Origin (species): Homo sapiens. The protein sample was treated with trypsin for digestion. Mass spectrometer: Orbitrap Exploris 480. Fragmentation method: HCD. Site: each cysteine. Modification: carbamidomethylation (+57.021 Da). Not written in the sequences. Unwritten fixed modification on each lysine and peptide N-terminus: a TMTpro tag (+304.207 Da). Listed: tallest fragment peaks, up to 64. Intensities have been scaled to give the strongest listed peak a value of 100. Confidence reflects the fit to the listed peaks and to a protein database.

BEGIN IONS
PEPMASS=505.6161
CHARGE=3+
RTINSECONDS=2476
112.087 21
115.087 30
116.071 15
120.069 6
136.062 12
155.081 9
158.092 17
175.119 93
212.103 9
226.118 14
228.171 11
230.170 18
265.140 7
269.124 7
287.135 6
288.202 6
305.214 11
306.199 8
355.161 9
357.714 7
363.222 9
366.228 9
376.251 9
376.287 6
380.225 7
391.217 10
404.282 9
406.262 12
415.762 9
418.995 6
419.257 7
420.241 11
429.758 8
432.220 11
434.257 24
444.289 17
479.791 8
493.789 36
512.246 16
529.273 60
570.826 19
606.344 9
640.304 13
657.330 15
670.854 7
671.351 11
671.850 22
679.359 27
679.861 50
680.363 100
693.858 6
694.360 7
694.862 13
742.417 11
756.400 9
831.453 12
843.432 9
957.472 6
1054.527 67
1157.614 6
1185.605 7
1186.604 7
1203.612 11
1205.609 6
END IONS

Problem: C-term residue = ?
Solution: R (arginine).

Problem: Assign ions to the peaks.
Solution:
175.119 → y1
432.220 → y4
529.273 → y5
265.140 → y5^2
657.330 → y6
756.400 → y7
843.432 → y8
957.472 → y9
1054.527 → y10
380.225 → b4^2
429.758 → b5^2
493.789 → b6^2
570.826 → b8^2
606.344 → b9^2
158.092 → y1-NH3
287.135 → y2-NH3
512.246 → y5-NH3
640.304 → y6-NH3
742.417 → b4-NH3
155.081 → int PG
212.103 → int PN
226.118 → int QP
355.161 → int PGAE
112.087 → R-NH3 immonium
305.214 → whole tag

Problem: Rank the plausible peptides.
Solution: RPNSVQPGAER (0.99)

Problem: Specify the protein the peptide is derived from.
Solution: Chondroitin sulfate synthase 2 (CHPF, Q8IZ52), residues 61 to 71.

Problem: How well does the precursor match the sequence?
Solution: Theoretical m/z = 505.6168, thus error = -1.4 ppm.

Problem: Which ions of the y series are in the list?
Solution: y1, y4, y5, y6, y7, y8, y9 and y10.